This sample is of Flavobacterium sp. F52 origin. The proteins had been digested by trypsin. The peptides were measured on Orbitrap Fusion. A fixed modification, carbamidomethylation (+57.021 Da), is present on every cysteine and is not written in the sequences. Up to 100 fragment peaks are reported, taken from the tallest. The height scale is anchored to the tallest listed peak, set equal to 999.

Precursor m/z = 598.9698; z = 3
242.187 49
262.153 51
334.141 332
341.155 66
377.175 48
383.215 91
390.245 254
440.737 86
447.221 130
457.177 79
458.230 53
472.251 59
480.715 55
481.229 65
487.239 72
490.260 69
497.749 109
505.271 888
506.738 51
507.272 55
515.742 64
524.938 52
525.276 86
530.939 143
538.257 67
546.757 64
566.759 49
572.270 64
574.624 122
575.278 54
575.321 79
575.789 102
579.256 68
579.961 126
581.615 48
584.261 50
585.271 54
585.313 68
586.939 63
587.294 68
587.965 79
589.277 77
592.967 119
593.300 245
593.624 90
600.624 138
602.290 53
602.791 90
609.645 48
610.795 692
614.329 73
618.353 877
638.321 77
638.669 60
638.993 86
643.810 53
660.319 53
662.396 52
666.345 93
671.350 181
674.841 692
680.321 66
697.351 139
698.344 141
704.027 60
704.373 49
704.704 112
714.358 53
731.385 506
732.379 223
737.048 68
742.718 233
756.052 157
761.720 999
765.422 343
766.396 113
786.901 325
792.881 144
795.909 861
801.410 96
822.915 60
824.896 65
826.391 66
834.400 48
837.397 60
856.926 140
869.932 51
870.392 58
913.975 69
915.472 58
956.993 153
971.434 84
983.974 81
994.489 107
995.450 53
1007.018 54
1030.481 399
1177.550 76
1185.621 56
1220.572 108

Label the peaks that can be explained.
y3 +SRK 390.245
y4 +D 505.271
y5 +L 618.353
y6 +F 765.422
y6++ 383.215
y8 +ND 994.489
y8++ 497.749
y10 +PE 1220.572
y10++ 610.795
y11++ +K 674.841
y12++ +L 731.385
y13++ +E 795.909
y13+++ 530.939
y14+++ +F 579.961
b3 +GFE 334.141
b4 +L 447.221
b5 +K 575.321
b7 +PE 801.410
b8++ +N 458.230
b9 +D 1030.481
b9++ 515.742
b10 +F 1177.550
b10++ 589.277
b14++ 824.896
y10-NH3++ 602.290
y13-H2O++ 786.901
b9-H2O++ 506.738
parent-H2O+++ 592.967
parent-NH3+++ 593.300
internal LK 242.187
internal LDSR 472.251

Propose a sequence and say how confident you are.
  GFELKPENDFLDSRK | 99%